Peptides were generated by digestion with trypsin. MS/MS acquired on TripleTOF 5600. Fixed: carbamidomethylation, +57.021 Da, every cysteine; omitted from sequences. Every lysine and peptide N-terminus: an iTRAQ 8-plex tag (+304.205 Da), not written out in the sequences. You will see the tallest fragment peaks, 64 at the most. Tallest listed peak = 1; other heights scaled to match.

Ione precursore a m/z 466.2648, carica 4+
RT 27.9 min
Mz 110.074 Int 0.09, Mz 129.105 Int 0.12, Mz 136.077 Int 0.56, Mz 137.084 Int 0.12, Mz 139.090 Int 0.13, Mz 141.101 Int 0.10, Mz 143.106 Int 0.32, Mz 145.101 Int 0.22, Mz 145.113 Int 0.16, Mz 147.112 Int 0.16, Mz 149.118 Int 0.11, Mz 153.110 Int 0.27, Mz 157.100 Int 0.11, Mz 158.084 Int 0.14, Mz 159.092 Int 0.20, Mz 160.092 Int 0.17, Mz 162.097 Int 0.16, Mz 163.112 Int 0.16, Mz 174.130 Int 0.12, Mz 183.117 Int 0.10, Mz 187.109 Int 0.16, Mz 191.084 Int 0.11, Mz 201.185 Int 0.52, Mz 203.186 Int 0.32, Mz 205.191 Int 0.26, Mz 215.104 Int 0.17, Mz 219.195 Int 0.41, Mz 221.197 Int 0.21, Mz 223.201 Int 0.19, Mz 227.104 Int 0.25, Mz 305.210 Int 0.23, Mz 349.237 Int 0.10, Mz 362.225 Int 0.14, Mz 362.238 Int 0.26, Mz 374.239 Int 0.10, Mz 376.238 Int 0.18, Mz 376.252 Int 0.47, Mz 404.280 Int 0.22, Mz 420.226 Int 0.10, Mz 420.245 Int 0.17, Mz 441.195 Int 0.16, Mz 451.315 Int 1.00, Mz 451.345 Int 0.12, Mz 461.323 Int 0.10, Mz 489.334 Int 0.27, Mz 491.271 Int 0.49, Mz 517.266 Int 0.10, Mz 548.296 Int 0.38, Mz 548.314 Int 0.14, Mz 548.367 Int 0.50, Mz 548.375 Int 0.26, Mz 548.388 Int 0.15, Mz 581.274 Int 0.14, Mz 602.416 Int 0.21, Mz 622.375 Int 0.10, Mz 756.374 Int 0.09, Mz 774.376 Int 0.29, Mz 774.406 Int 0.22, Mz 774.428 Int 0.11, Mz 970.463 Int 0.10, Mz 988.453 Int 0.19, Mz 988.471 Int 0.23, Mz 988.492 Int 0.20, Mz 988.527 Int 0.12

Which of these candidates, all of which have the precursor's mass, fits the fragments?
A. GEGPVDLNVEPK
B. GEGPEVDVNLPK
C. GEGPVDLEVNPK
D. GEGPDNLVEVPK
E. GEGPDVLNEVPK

(B)
The b and y ion matches total 5 for A, 7 for B, 5 for C, 5 for D and 5 for E.

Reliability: 0.99
Interpreted peaks: 305.210 cleaved tag, 362.238 b1, 441.195 internal PEVD, 451.315 y1, 491.271 b2, 548.296 b3, 548.367 y2, 756.374 b5-H2O, 774.406 b5, 970.463 b7-H2O, 988.492 b7